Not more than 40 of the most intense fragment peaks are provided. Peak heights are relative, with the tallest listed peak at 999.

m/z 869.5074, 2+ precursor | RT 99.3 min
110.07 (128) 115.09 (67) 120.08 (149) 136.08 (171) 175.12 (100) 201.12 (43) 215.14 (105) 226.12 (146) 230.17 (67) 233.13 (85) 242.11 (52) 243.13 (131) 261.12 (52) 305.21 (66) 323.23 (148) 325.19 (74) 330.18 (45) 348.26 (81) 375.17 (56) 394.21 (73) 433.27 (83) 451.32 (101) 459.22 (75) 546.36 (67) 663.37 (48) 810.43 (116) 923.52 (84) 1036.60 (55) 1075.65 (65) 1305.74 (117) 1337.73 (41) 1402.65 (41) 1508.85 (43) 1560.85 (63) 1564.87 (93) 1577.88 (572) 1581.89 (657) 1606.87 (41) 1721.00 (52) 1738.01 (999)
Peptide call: (tmtpro)-QTEFIITAEILR
Confidence in the match: 0.99
Modifications: a TMTpro tag on the N-terminus
Formula: C73[13C]7H133N17[15N]2O23
Monoisotopic mass: 1736.9997 Da
Precursor error: +0.3 ppm
Share of listed intensity explained: 37%
Bonds covered: 7 of 11
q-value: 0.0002
Protein's organism: Rattus norvegicus
Observed mass: 1737.000 Da
Order not shown by the fragments: T2-E3, T7-E9
Peak assignments:
prec+: 1738.01
imm(F): 120.08
y11+: 1305.74
b4+: 810.43
y1+: 175.12
b5+: 923.52
b1+: 433.27
tag ion: 305.21
y9+: 1075.65
b6+: 1036.60
b3+: 663.37
b9+: 1337.73

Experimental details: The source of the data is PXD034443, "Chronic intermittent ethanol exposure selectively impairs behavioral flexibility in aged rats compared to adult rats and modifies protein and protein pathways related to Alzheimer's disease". Species sampled: Rattus norvegicus. The sample: material: hippocampus; time: young adult (8 weeks old at start); tmt mix: ethanol gavage and water gavage rats; fraction: 3. Protein cleavage by trypsin. The mass spectrometer used for acquisition was Q Exactive HF.